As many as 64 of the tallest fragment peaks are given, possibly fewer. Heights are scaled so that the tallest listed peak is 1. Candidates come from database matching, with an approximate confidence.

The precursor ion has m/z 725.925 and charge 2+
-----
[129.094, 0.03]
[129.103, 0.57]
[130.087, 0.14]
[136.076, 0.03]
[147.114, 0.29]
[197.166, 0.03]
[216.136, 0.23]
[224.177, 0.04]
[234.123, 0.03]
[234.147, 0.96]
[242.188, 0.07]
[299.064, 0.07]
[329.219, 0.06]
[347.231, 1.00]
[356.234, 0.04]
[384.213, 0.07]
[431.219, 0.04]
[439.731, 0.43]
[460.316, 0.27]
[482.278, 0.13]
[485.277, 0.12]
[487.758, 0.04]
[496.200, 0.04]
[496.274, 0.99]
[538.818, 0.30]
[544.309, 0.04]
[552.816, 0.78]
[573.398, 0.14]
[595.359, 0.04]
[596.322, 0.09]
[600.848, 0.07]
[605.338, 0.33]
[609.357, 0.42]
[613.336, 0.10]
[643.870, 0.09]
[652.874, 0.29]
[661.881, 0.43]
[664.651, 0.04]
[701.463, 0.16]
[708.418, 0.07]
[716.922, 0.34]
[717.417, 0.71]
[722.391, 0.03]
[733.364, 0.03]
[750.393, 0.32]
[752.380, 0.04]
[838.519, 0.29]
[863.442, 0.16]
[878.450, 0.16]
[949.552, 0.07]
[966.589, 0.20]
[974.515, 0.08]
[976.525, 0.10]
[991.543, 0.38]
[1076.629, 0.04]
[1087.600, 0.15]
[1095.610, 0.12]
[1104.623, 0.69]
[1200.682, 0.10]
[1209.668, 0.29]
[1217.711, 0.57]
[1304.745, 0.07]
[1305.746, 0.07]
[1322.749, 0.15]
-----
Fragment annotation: {"y1": 147.114, "y2": 234.147, "y3": 347.231, "y4": 460.316, "y5": 573.398, "y6": 701.463, "y7": 838.519, "y8": 966.589, "y9": 1095.610, "y10": 1209.668, "y10++": 605.338, "y11": 1322.749, "y11++": 661.881, "b2": 242.188, "b3": 356.234, "b4": 485.277, "b5": 613.336, "b6": 750.393, "b7": 878.450, "b7++": 439.731, "b8": 991.543, "b8++": 496.274, "b9": 1104.623, "b9++": 552.816, "b10": 1217.711, "b10++": 609.357, "b11": 1304.745, "b11++": 652.874, "y1-H2O": 129.103, "y1-NH3": 130.087, "y2-H2O": 216.136, "y3-H2O": 329.219, "y8-NH3": 949.552, "b2-H2O": 224.177, "b6-NH3": 733.364, "b7-NH3++": 431.219, "b8-NH3": 974.515, "b8-NH3++": 487.758, "b9-NH3": 1087.600, "b9-NH3++": 544.309, "b10-NH3": 1200.682, "b10-NH3++": 600.848, "b11-H2O++": 643.870, "a9": 1076.629, "prec-H2O++": 716.922, "prec-NH3++": 717.417, "b11 isotope": 1305.746}
Top hit: KLNEQHQLILSK [very strong]
Share of listed intensity explained: 91%
Backbone bonds with an ion: 11 of 11
Species: Homo sapiens
Precursor neutral mass: 1449.835 Da
Order not shown by the fragments: none

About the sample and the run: Organism: Homo sapiens. How were the ions fragmented? By HCD.